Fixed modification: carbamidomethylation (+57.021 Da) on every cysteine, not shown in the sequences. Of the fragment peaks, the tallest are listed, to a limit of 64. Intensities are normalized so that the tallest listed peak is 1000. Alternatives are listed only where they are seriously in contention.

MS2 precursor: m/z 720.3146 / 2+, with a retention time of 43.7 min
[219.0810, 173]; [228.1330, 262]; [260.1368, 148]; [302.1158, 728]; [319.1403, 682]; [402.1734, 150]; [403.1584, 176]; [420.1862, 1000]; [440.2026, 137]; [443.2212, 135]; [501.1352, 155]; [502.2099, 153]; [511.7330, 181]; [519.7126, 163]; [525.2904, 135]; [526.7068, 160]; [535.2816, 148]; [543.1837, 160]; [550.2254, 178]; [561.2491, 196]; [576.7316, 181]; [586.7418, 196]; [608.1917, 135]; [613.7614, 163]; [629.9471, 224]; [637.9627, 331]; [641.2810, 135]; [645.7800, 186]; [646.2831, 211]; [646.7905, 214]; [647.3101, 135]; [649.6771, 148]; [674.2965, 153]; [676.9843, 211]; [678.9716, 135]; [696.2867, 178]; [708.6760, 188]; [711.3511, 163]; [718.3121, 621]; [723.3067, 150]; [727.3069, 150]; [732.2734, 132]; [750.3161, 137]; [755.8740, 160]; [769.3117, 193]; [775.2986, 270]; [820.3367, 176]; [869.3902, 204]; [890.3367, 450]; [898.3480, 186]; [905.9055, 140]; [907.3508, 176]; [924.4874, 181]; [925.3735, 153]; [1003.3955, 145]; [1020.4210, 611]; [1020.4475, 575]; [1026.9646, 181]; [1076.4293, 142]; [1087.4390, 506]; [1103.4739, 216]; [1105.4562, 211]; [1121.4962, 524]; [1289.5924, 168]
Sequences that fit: {"AYNNSGGENITWN": "likely, 80%", "another sequence or form": "long shot, 20%"}
Observed mass: 1438.615 Da
Peaks accounted for: y3 at 420.19 | y2-NH3 at 302.12 | y2 at 319.14 | b10 at 1020.45 | b11 at 1121.50 | b9-NH3 at 890.34 | b8-H2O at 775.30 | b11-H2O at 1103.47 | b5 at 550.23 | y3-NH3 at 403.16 | b9 at 907.35 | y3-H2O at 402.17 | b10-NH3 at 1003.40 | y5 at 647.31

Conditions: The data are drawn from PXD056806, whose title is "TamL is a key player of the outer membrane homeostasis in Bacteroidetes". Sample: Flavobacterium johnsoniae. Conditions of this sample: medium: CYE medium. Digest: trypsin. The mass spectrometer used for acquisition was timsTOF Pro.